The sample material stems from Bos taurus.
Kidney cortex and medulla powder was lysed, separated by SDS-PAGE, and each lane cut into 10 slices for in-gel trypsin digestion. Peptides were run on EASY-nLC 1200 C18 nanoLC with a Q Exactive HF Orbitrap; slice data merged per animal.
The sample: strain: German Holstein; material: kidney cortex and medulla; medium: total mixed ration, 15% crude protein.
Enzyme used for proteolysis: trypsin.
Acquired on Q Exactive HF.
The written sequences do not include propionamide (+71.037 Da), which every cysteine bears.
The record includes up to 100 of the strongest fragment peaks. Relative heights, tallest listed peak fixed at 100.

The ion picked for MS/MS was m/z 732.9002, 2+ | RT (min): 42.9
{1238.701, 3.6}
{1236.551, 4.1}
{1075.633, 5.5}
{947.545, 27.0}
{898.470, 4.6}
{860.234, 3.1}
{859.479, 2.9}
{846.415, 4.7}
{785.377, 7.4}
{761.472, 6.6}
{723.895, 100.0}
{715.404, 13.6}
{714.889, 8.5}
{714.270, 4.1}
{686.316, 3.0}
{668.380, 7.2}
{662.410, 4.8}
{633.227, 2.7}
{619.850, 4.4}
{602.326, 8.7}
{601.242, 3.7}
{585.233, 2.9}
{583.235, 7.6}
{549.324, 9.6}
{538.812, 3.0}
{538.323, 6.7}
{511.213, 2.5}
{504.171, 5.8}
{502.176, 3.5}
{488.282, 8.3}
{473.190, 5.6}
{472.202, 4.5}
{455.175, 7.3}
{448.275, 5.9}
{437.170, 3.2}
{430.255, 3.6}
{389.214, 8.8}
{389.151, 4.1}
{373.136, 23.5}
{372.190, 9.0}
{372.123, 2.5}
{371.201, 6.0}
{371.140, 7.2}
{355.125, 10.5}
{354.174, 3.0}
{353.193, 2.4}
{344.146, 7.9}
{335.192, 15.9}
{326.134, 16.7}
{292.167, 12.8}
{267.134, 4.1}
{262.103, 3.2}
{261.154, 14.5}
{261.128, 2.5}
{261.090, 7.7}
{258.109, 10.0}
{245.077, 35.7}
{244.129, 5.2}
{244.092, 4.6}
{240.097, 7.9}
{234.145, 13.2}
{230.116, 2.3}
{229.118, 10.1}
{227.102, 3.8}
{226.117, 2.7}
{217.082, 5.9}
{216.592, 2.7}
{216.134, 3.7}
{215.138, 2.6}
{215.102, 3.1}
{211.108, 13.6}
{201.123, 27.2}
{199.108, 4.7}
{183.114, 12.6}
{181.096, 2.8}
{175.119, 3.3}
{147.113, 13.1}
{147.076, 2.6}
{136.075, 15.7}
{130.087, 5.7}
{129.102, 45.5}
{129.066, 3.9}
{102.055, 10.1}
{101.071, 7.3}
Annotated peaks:
147.113 → y1+ +K
234.145 → y2+ +S
335.192 → y3+ +T
448.275 → y4+ +L
549.324 → y5+ +T
662.410 → y6+ +I
761.472 → y7+ +V
947.545 → y9+ +GE
1075.633 → y10+ +K
538.323 → y10++
1238.701 → y11+ +Y
619.850 → y11++
668.380 → y12++ +P
227.102 → b2+ +EP
129.102 → y1-H2O+
130.087 → y1-NH3+
216.134 → y2-H2O+
686.316 → b6-H2O+
785.377 → b7-H2O+
898.470 → b8-H2O+
102.055 → a1+
199.108 → a2+
723.895 → prec-H2O++
136.075 → Imm-Y
Proposed peptides: {"EPYKGEVITLTSK": 0.99}
PTMs: none
Monoisotopic mass: 1463.7872 Da
Backbone bonds with an ion: 11 of 12
Precursor neutral mass: 1463.786 Da